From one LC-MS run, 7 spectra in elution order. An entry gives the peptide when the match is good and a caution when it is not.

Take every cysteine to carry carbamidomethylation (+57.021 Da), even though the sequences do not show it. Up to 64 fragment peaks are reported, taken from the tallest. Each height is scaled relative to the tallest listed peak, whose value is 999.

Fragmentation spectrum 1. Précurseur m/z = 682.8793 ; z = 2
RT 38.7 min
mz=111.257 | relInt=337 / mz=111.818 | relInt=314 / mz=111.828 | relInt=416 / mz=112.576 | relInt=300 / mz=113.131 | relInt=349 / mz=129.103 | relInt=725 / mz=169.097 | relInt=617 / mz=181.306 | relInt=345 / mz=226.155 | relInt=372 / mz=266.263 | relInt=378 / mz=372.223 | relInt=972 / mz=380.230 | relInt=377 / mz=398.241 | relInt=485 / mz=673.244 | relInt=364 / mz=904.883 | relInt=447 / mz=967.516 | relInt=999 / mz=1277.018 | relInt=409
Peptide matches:
#1 KPATPPSTAAAPGAK 60%
Matched peaks: 372.22 (y4), 967.52 (y11), 226.16 (b2 +KP), 398.24 (b4 +AT), 129.10 (y1-H2O), 380.23 (b4-H2O)

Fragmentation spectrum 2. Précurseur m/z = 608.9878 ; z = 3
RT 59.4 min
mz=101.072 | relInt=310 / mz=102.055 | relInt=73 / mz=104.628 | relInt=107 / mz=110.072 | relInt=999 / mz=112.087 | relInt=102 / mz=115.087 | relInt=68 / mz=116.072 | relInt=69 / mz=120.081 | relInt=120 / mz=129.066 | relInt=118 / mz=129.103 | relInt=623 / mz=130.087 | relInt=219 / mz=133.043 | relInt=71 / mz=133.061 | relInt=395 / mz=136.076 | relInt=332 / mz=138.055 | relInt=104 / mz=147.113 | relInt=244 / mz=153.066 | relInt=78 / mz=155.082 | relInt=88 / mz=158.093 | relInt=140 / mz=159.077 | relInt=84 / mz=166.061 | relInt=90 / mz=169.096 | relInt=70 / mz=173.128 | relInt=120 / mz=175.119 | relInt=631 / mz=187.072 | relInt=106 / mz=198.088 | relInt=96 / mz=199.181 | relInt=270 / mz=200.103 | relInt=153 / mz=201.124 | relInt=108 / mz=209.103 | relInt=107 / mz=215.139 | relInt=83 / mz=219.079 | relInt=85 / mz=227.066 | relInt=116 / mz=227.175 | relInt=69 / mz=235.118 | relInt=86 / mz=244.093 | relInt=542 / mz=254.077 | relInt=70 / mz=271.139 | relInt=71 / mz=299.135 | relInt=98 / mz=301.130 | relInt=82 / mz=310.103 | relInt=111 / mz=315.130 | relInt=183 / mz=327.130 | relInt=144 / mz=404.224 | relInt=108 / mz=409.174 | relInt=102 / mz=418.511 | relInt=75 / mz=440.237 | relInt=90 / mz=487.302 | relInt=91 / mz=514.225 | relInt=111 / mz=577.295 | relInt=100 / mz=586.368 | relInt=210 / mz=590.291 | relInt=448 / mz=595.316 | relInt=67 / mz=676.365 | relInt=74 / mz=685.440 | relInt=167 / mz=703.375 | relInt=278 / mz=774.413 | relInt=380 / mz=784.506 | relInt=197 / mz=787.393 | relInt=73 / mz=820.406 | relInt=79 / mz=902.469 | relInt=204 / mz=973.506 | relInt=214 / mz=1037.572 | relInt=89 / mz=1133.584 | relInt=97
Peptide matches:
#1 LIADAHANITEVHHQR 90%
Modifications: none | Chemical formula: C78H125N27O24 | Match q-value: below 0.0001 | Order taken from the database: A3-A7, N8-E11, H14-Q15
Matched peaks: 175.12 (y1 +R), 440.24 (y3 +HQ), 577.30 (y4 +H), 676.37 (y5 +V), 1133.58 (y9), 227.18 (b2 +LI), 158.09 (y1-NH3), 787.39 (y6-H2O), 902.47 (b9-NH3), 199.18 (a2), 101.07 (imm. Q), 102.06 (imm. E), 110.07 (imm. H), 112.09 (imm. R-NH3)
Apparently also in the isolation window: DQAQAIGESAAR (2+, m/z 608.80): 244.09 (b2), 315.13 (b3), 404.22 (y4), 514.23 (b5), 590.29 (y6), 703.38 (y7), 774.41 (y8), 973.51 (y10)

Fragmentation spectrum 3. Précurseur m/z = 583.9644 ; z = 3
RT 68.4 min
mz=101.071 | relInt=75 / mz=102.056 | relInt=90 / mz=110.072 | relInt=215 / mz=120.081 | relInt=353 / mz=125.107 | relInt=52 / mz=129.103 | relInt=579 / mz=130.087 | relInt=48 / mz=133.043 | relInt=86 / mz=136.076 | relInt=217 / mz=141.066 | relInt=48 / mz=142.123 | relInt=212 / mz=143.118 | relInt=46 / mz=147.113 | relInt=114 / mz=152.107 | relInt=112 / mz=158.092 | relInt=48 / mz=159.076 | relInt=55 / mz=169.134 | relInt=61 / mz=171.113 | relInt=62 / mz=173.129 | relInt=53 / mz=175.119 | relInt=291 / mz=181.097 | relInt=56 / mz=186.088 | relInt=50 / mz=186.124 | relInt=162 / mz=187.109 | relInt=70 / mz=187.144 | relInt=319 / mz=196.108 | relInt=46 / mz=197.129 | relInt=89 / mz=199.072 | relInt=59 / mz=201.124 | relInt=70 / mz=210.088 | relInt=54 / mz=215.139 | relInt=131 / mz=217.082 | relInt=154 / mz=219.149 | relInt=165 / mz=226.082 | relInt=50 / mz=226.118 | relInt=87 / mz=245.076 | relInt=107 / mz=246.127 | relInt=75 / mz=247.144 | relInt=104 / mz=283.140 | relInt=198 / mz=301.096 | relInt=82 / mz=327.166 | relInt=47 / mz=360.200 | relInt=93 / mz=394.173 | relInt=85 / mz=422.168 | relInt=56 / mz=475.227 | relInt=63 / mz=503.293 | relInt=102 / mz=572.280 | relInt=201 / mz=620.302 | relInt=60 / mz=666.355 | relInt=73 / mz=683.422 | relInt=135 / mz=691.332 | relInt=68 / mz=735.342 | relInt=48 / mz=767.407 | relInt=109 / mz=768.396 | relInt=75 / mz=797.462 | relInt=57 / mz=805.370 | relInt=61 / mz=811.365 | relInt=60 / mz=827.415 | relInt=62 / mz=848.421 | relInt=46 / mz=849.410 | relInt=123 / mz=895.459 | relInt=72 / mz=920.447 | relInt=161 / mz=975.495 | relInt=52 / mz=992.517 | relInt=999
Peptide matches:
#1 LTDENGKPQTYTINR 99%
Modifications: none | Chemical formula: C74H120N22O27 | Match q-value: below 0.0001 | Order taken from the database: L1-T2, D3-K7, T12-N14
Matched peaks: 175.12 (y1 +R), 503.29 (y4 +TIN), 666.36 (y5 +Y), 767.41 (y6 +T), 895.46 (y7 +Q), 992.52 (y8 +P), 215.14 (b2 +LT), 158.09 (y1-NH3), 975.50 (y8-NH3), 197.13 (b2-H2O), 187.14 (a2), 327.17 (int. PQT), 101.07 (imm. Q), 102.06 (imm. E), 136.08 (imm. Y)

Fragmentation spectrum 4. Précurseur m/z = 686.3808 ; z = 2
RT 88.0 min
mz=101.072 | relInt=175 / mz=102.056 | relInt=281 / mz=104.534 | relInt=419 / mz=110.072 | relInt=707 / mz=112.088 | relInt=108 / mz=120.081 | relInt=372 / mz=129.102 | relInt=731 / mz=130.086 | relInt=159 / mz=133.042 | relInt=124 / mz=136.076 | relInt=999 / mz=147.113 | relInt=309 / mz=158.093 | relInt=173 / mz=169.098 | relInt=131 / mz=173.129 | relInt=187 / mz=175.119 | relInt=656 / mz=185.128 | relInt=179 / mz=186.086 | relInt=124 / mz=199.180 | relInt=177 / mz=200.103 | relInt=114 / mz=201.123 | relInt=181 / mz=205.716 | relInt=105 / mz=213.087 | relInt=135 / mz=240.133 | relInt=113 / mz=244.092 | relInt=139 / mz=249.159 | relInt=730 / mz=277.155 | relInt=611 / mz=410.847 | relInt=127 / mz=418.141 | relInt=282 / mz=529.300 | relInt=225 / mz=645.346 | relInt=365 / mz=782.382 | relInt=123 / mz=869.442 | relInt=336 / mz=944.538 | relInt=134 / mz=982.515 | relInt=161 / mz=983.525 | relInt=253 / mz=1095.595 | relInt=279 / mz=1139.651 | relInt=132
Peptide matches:
#1 YILLSHYHAVR 99%
Modifications: none | Chemical formula: C65H98N18O15 | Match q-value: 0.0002 | Order taken from the database: Y1-I2, S5-H6, Y7-V10
Matched peaks: 175.12 (y1 +R), 645.35 (y5), 869.44 (y7 +SH), 982.52 (y8 +L), 1095.60 (y9 +L), 277.16 (b2 +YI), 158.09 (y1-NH3), 249.16 (a2), 173.13 (int. LS-CO), 201.12 (int. LS), 110.07 (imm. H), 112.09 (imm. R-NH3), 136.08 (imm. Y)

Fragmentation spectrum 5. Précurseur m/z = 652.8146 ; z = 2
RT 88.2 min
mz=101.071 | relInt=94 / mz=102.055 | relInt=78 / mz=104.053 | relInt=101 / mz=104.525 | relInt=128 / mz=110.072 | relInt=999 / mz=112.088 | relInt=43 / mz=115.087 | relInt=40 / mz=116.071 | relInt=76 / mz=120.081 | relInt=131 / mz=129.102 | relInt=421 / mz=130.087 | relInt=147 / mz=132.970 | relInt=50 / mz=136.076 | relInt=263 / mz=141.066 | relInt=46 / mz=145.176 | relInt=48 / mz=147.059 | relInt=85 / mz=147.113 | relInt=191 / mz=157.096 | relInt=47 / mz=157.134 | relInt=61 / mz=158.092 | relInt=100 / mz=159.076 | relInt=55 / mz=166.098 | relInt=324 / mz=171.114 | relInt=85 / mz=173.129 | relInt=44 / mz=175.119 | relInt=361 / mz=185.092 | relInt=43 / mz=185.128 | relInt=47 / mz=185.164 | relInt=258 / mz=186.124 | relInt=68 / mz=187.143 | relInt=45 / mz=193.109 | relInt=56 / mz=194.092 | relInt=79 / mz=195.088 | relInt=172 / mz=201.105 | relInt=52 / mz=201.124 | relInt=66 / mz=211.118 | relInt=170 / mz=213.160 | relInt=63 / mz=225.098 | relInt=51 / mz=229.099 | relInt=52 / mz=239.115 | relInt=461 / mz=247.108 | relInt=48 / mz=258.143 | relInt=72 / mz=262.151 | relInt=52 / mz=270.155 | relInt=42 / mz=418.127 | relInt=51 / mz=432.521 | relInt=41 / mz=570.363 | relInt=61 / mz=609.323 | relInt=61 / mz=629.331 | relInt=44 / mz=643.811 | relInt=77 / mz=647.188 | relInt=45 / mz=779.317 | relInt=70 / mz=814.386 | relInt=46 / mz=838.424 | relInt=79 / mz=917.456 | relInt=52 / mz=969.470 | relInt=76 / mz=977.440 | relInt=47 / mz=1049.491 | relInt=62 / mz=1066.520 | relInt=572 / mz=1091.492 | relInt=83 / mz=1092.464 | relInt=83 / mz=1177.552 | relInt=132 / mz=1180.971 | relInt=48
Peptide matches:
#1 HTPMMQQYLR 90%
Modifications: none | Chemical formula: C56H89N17O15S2 | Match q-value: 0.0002 | Order taken from the database: H1-T2, M5-L9
Matched peaks: 175.12 (y1 +R), 838.42 (y6), 969.47 (y7 +M), 1066.52 (y8 +P), 239.12 (b2 +HT), 158.09 (y1-NH3), 1049.49 (y8-NH3), 211.12 (a2), 643.81 (precursor-H2O^2), 201.11 (int. PM-CO), 229.10 (int. PM), 101.07 (imm. Q), 104.05 (imm. M), 110.07 (imm. H), 112.09 (imm. R-NH3), 136.08 (imm. Y)

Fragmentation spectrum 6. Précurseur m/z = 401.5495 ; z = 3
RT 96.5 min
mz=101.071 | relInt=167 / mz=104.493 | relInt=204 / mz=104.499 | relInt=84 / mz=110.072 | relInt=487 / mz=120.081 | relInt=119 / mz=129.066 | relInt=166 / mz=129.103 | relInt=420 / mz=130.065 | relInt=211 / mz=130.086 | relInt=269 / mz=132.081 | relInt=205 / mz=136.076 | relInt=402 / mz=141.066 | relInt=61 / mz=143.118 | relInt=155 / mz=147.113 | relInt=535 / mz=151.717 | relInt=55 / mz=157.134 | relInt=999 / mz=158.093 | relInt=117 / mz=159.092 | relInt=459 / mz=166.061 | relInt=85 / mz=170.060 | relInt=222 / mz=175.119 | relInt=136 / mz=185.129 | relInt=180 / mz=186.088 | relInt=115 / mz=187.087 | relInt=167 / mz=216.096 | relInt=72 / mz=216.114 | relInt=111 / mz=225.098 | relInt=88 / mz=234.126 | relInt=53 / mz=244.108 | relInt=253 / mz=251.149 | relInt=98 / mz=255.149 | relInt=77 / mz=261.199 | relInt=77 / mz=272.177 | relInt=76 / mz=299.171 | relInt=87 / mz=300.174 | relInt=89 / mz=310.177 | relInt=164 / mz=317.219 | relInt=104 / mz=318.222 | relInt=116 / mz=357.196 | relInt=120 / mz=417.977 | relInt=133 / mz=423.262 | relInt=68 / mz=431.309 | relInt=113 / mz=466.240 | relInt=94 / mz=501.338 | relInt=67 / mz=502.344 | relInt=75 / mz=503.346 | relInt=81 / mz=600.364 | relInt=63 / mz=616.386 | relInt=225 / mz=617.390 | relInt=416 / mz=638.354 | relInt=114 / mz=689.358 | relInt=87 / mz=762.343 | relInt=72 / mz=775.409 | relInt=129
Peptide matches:
#1 AGWLHSQLYK 99%
Modifications: none | Chemical formula: C57H83N15O14 | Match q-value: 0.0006 | Order taken from the database: A1-G2, W3-L4, S6-Q7
Matched peaks: 147.11 (y1 +K), 310.18 (y2 +Y), 423.26 (y3 +L), 638.35 (y5 +SQ), 775.41 (y6 +H), 129.07 (b2 +AG), 129.10 (y1-H2O), 130.09 (y1-NH3), 101.07 (a2), 466.24 (int. LHSQ), 110.07 (imm. H), 136.08 (imm. Y), 159.09 (imm. W)

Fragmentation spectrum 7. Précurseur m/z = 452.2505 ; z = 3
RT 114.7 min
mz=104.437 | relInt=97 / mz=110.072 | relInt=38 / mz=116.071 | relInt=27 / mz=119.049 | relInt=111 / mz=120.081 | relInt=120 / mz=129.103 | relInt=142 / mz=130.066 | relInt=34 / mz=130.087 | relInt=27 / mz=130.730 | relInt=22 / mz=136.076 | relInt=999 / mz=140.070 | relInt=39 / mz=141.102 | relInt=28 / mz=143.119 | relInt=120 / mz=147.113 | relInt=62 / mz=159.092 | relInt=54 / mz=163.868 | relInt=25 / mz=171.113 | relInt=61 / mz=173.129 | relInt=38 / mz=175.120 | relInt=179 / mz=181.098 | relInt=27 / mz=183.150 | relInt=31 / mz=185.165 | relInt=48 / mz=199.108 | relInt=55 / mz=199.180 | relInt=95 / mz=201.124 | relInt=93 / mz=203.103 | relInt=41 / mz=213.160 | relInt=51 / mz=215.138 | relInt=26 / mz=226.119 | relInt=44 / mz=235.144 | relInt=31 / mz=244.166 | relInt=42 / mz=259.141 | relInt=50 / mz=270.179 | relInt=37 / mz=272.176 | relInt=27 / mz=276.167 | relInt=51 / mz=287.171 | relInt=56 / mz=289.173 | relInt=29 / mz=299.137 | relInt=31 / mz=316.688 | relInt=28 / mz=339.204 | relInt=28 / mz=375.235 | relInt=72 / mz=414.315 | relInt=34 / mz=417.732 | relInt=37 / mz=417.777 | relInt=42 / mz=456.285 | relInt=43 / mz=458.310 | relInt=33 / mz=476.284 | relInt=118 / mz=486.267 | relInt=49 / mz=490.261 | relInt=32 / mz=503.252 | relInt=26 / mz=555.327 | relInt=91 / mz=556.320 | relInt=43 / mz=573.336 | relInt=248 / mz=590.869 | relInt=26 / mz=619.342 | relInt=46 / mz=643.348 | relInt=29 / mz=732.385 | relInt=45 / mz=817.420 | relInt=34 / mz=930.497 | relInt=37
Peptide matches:
#1 DKLVYYPTVTR 99%
Modifications: none | Chemical formula: C63H99N15O18 | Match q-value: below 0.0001 | Order taken from the database: D1-K2, L3-V4
Matched peaks: 175.12 (y1 +R), 276.17 (y2 +T), 375.24 (y3 +V), 476.28 (y4 +T), 573.34 (y5 +P), 287.17 (y5^2), 556.32 (y9^2), 456.29 (b4), 619.34 (b5 +Y), 259.14 (y2-NH3), 555.33 (y5-H2O), 226.12 (b2-H2O), 339.20 (b3-H2O), 171.11 (int. PT-CO), 173.13 (int. TV-CO), 181.10 (int. PT-H2O), 185.17 (int. LV-CO), 199.11 (int. PT), 201.12 (int. TV), 213.16 (int. LV), 136.08 (imm. Y)

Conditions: The sample comes from Bordetella bronchiseptica. Sample conditions: material: cells; medium: Stainer-Scholte medium. The protein sample was treated with trypsin for digestion. Instrument for these spectra: Q Exactive.